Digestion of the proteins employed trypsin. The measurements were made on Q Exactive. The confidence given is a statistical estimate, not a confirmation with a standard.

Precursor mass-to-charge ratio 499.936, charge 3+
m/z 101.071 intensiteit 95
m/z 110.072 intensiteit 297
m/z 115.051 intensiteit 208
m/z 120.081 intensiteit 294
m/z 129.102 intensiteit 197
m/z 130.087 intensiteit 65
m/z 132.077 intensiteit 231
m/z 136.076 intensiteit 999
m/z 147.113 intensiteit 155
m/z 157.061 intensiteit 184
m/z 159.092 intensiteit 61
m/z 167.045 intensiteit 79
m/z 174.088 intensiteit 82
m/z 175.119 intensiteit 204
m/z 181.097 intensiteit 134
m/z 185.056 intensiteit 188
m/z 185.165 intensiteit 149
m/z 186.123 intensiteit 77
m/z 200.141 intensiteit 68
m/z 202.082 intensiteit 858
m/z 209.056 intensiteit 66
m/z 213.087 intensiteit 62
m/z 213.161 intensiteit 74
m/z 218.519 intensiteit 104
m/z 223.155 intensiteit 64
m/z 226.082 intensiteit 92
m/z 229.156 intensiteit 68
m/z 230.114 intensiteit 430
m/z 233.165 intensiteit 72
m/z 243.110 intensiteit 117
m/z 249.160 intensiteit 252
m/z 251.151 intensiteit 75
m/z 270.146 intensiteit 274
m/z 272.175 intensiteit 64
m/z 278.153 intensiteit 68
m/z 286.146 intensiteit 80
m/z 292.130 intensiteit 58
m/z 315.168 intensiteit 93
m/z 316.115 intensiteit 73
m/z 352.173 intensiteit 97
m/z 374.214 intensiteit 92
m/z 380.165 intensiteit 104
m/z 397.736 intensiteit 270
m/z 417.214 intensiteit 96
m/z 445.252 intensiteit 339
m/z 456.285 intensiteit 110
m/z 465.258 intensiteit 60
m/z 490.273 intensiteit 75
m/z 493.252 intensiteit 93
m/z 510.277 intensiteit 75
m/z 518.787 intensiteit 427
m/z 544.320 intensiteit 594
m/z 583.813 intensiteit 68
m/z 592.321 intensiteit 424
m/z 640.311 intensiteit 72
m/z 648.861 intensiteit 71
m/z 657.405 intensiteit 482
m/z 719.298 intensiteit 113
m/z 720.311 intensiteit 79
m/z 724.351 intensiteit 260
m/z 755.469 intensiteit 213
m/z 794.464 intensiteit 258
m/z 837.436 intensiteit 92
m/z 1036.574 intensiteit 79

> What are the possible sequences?
SNLFGGQHLVAAQR
Conf.: near certain, 99%
Other candidates: n/a

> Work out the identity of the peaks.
[(101.071, "Imm-Q"), (110.072, "Imm-H"), (115.051, "int. GG"), (120.081, "Imm-F"), (174.088, "a2"), (175.119, "y1"), (185.056, "b2-NH3"), (185.165, "int. LV-CO"), (202.082, "b2"), (213.161, "int. LV"), (223.155, "int. HL-CO"), (243.110, "int. GGQ"), (251.151, "int. HL"), (315.168, "b3"), (374.214, "y3"), (380.165, "int. GGQH"), (397.736, "y7++"), (445.252, "y4"), (490.273, "y9++"), (510.277, "y10-NH3++"), (518.787, "y10++"), (544.320, "y5"), (583.813, "y11-NH3++"), (592.321, "y11++"), (648.861, "y12++"), (657.405, "y6"), (794.464, "y7"), (1036.574, "y10")]

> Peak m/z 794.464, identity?
m/z 794.464 is assigned as y7, that is, the last 7 residues (HLVAAQR), charge 1+.